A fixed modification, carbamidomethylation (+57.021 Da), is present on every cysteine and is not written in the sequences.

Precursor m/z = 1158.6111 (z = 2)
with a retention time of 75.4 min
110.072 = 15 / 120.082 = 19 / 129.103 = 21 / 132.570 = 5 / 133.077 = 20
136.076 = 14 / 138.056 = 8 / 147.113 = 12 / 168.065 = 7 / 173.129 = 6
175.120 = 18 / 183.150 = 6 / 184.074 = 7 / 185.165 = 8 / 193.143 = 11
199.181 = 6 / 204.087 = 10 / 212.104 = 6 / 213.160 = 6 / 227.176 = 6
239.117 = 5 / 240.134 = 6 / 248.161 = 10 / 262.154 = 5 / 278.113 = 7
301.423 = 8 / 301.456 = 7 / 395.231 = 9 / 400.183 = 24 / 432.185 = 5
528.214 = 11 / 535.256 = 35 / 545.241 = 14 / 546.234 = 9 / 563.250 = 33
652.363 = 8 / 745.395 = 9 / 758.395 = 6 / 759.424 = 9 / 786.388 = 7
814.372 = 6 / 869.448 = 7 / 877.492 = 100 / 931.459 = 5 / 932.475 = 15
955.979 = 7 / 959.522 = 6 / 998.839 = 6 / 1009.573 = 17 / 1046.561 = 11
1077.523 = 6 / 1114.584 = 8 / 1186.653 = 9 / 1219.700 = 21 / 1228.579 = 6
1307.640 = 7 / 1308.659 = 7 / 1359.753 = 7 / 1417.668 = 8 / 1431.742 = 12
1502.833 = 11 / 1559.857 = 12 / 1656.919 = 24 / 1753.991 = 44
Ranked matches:
1. TPSNYPPGPWPLPFLGTVFTK, 99%
Molecular formula: C114H162N24O28 | Monoisotopic mass: 2315.1990 Da | Mass error: +3.7 ppm | Explained intensity: 52% | Bonds covered: 11 of 20 | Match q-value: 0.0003 | Protein: Cytochrome P450 (cyp2ad2, Q98T96) | Residues: 33-53 | Protein's organism: Danio rerio | Neutral mass: 2315.208 Da
Fragment matches: 120.082 = F immonium; 129.103 = y1-H2O; 136.076 = Y immonium; 147.113 = y1; 248.161 = y2; 278.113 = int(NY); 395.231 = y3; 400.183 = b4; 545.241 = b5-H2O; 563.250 = b5; 652.363 = y6; 814.372 = b8; 877.492 = y16^2; 1009.573 = y9; 1219.700 = y11; 1307.640 = b12; 1502.833 = y13; 1559.857 = y14; 1656.919 = y15; 1753.991 = y16

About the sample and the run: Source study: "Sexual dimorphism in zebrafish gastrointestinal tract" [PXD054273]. This sample is of Danio rerio origin. Conditions of this sample: material: gastrointestinal tract. Proteolytic enzyme: trypsin. The mass spectrometer used was Q Exactive HF, with HCD as the fragmentation method.